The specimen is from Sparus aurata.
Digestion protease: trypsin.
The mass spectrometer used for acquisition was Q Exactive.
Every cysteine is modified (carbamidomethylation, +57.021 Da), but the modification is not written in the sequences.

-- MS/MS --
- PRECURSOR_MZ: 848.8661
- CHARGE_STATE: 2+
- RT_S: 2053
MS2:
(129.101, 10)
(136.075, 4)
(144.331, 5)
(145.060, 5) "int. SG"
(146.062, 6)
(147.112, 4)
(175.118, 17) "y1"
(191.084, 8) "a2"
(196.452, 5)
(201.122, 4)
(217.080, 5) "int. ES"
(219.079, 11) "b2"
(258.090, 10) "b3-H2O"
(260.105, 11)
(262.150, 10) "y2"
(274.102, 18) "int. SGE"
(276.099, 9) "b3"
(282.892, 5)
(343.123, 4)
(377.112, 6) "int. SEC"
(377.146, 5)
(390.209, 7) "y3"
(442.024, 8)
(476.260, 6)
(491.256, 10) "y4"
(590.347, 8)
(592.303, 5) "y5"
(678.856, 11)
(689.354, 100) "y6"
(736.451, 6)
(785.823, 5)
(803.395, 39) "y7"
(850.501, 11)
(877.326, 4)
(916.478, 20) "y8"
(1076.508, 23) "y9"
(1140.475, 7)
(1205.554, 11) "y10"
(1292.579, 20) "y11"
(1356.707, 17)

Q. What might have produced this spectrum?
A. MSGESECLNPTTQSR
Confidence: secure, 99%
Alternatives: nothing close

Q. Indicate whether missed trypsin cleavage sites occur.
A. None present.

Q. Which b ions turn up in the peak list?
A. b2 and b3.

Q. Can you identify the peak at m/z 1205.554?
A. m/z 1205.554 corresponds to y10, i.e. the last 10 residues (ECLNPTTQSR), charge 1+.